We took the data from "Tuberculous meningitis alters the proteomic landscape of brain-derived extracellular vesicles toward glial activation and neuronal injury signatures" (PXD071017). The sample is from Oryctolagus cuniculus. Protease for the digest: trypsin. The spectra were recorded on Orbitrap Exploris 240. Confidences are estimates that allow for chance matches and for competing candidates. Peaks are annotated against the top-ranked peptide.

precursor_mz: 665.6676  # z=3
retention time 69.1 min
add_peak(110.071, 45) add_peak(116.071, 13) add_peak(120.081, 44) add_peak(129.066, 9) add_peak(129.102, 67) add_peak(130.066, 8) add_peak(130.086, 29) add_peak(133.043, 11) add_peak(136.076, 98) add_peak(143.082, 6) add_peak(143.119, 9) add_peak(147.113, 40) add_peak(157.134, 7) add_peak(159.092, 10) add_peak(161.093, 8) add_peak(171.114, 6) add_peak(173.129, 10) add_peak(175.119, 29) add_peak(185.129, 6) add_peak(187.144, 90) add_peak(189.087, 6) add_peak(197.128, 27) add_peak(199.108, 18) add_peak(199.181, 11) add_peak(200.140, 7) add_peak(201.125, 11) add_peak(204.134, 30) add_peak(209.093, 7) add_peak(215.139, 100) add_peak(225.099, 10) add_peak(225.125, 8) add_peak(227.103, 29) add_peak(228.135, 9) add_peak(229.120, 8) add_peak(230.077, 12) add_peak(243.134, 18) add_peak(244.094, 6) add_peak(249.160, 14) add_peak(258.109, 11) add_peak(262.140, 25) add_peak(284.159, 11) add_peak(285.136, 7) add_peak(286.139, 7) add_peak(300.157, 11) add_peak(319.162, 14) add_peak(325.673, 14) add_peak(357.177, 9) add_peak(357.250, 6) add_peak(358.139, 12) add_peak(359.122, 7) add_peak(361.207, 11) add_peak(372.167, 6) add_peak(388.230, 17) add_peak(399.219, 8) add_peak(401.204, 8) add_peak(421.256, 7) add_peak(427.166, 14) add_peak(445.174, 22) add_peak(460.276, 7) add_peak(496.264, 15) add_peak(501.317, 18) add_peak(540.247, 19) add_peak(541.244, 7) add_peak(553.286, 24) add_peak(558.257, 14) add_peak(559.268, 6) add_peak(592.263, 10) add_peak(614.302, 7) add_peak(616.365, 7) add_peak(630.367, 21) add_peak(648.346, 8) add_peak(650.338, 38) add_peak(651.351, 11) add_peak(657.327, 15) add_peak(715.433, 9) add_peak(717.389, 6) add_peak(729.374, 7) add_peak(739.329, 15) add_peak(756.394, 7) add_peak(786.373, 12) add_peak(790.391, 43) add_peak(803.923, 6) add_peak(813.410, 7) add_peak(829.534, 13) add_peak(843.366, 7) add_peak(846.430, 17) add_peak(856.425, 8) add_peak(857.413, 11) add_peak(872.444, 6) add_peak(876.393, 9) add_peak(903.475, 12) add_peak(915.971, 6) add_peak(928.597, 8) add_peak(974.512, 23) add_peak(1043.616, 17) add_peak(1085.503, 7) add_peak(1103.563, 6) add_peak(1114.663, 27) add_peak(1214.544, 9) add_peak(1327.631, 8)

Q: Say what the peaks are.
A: [(175.119, "y1 +R"), (388.230, "y4 +AAA"), (501.317, "y5 +L"), (630.367, "y6 +E"), (790.391, "y7 +C[Carbamidomethyl]"), (903.475, "y8 +L"), (974.512, "y9 +A"), (1103.563, "y10 +E"), (171.114, "b2 +VA"), (729.374, "b7"), (143.119, "a2"), (133.043, "imm. C(cam)"), (136.076, "imm. Y")]

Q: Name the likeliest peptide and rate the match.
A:
#1 VATLEQSYEALC[Carbamidomethyl]ELAAAR (almost certain)

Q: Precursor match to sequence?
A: Error +1.5 ppm vs. calculated m/z 665.6666.

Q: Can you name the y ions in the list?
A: y1, y4, y5, y6, y7, y8, y9 and y10.

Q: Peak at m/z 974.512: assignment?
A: Ion y9 is the peak at m/z 974.512: the last 9 residues (ALCELAAAR), charge 1+.